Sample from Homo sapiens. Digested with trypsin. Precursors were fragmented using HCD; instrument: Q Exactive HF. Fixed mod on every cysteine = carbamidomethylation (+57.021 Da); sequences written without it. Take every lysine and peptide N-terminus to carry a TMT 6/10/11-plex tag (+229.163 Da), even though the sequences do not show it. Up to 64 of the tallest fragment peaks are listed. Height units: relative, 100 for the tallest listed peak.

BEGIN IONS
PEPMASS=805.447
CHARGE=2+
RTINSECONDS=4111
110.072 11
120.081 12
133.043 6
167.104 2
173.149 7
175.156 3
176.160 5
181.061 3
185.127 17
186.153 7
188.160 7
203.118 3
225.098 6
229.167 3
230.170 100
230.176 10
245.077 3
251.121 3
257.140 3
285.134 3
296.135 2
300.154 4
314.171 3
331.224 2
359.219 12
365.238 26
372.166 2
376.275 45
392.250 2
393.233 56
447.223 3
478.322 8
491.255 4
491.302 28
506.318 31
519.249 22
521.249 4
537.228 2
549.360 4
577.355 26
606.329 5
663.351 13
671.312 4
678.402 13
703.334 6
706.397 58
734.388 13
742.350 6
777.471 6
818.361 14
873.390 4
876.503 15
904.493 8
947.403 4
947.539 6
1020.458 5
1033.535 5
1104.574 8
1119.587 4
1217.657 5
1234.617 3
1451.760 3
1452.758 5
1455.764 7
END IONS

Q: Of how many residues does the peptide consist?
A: 11 residues long.

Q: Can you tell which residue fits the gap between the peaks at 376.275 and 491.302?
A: Delta = 115.027; match: aspartate (D) (residue mass 115.027).

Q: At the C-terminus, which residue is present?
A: K, that is, lysine.

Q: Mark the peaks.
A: y1 +K = 376.275 | y2 +D = 491.302 | y3 +D = 606.329 | y4 +G = 663.351 | y5 +A = 734.388 | y7 +VA = 904.493 | y8 +E = 1033.535 | y9 +A = 1104.574 | y10 +L = 1217.657 | b1 +Y = 393.233 | b2 +L = 506.318 | b3 +A = 577.355 | b4 +E = 706.397 | b6 +VA = 876.503 | b7 +A = 947.539 | b9 +GD = 1119.587 | b10 +D = 1234.617 | a1 = 365.238 | a2 = 478.322 | a3 = 549.360 | a4 = 678.402 | internal LA = 185.127 | internal AEV = 300.154 | internal LAE = 314.171 | intact tag = 230.170

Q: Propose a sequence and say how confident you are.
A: YLAEVAAGDDK
Conf.: almost certain, 99%
Competing matches: none in contention

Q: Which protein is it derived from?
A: 14-3-3 protein zeta/delta (YWHAZ, P63104), residues 128 to 138.

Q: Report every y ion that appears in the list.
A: y1, y2, y3, y4, y5, y7, y8, y9 and y10.